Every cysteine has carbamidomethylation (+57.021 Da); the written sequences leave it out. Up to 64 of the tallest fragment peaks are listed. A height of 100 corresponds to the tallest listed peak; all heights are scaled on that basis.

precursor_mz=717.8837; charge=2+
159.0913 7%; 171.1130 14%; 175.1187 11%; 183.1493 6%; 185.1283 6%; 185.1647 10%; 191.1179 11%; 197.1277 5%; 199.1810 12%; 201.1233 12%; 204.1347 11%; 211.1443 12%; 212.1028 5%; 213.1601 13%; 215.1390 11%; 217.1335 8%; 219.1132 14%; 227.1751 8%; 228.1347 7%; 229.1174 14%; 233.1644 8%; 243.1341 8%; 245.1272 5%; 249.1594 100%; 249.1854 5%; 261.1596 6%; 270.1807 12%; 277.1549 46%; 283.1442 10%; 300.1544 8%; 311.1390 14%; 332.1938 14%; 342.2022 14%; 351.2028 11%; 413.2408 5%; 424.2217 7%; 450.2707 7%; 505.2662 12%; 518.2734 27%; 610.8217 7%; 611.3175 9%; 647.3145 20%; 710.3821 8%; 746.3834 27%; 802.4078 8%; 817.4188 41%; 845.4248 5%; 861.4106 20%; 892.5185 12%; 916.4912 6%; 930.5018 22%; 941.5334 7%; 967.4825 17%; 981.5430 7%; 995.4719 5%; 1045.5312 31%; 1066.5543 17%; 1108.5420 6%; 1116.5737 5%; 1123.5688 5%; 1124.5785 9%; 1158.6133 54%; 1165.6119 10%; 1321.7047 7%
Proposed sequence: YILDLAVEWNAK
P(correct): 99%
Alternatives: none in contention
Elemental formula: C68H103N15O19 | Bonds covered: 8 of 11 | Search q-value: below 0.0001 | Species: Aquifex aeolicus | Measured neutral mass: 1433.753 Da
Peak labels: imm W 159.0913; int(AV) 171.1130; int(LA) 185.1283; int(IL-CO) 199.1810; y2-NH3 201.1233; int(IL) 227.1751; int(LD) 229.1174; a2 249.1594; b2 277.1549; int(DLA) 300.1544; y3 332.1938; int(ILD) 342.2022; int(LDLA) 413.2408; b4 505.2662; y4 518.2734; y5 647.3145; y6 746.3834; y7 817.4188; y8 930.5018; y9 1045.5312; y10 1158.6133

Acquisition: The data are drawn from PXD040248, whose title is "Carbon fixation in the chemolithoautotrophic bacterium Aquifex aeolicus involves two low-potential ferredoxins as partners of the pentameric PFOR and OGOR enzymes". Biological source: Aquifex aeolicus. Sample details: strain: VF5; material: cells; medium: SME mineral medium with thiosulfate under H2/CO2; time: late exponential phase; extract: total protein extract (5% SDS), S-Trap digestion. Cleavage enzyme: trypsin. Fragmentation was carried out by HCD, with Q Exactive as the instrument.